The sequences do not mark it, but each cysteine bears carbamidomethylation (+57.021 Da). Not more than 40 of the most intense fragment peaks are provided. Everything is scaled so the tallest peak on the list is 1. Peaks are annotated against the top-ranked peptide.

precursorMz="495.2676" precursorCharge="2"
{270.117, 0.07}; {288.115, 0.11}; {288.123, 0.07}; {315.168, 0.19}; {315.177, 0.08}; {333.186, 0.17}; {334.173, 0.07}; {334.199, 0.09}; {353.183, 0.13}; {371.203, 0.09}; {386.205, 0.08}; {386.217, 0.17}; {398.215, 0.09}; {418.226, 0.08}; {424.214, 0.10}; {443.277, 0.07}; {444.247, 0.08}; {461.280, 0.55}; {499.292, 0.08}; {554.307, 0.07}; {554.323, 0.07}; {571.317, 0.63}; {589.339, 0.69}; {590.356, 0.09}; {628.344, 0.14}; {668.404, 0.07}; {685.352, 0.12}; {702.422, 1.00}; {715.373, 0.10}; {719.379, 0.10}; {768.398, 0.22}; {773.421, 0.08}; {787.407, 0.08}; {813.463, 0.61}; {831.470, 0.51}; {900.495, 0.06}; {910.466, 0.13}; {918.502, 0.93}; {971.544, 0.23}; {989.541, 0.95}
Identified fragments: y3 +EGK (333.186) | y4 +K (461.280) | y5 +Q (589.339) | y6 +L (702.422) | y7 +E (831.470) | y8 +S (918.502) | b3 +ASE (288.123) | y3-H2O (315.168) | y4-NH3 (444.247) | y7-H2O (813.463) | y8-H2O (900.495) | b7-H2O (768.398) | parent (989.541) | int ELQK (499.292)
What it could be:
  ASELQKEGK 0.99
Modified residues: none | Calculated monoisotopic mass: 988.5189 Da | Bonds covered: 6 of 8 | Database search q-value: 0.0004

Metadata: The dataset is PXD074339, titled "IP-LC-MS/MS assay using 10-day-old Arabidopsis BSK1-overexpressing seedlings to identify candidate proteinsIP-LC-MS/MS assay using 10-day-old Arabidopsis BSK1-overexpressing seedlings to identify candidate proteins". Sample source (organism): Arabidopsis thaliana. Proteins were subjected to digestion with trypsin. Mass spectrometer timsTOF Pro, fragmentation CID.